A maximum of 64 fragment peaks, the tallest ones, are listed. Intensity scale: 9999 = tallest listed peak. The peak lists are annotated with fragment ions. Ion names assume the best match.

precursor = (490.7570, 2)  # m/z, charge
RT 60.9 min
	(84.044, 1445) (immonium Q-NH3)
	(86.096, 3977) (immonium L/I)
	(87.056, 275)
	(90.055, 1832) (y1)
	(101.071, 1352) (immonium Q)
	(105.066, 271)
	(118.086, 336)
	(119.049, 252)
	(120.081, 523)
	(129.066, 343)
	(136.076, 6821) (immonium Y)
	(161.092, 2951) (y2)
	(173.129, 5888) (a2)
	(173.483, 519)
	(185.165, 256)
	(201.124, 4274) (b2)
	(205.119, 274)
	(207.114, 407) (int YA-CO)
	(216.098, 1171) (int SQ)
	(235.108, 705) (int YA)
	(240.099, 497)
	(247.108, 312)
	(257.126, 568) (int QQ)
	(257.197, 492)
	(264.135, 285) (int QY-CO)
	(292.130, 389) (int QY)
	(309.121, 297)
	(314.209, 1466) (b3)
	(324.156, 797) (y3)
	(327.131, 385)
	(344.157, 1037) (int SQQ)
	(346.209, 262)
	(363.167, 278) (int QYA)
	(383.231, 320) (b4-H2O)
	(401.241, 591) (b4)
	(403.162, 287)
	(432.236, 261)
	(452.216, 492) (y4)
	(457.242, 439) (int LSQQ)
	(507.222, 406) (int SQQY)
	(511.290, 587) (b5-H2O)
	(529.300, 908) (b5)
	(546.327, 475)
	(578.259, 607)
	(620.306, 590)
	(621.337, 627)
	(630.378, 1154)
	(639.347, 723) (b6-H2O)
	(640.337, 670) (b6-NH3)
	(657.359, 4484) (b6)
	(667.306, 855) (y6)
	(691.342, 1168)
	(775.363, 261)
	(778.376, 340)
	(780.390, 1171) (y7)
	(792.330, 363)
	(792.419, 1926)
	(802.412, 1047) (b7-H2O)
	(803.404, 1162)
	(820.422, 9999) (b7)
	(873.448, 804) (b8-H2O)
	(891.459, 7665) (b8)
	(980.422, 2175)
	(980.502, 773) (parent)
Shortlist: {"SLLSQQYAA": 0.99}
PTMs: none
Elemental formula: C43H69N11O15
Monoisotopic mass: 979.4975 Da
Error: +2.0 ppm
Protein match: Protein LSM14 homolog B (LSM14B, Q9BX40)
Protein positions: 130-138
Organism: Homo sapiens
Precursor neutral mass: 979.499 Da
Residues whose order the peaks leave open: S1-L2

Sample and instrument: The analysed material came from Homo sapiens. Sample details: run type: fraction series; strain: SK-N-MC expressing HLA-A*02:01; material: cells; health: Ewing sarcoma; treatment: untreated; extract: HLA class I peptides (bb7.2 immunoprecipitation); fraction: 7. The spectra come from peptides that were not subjected to protease digestion. Mass spectrometer used: Orbitrap Fusion.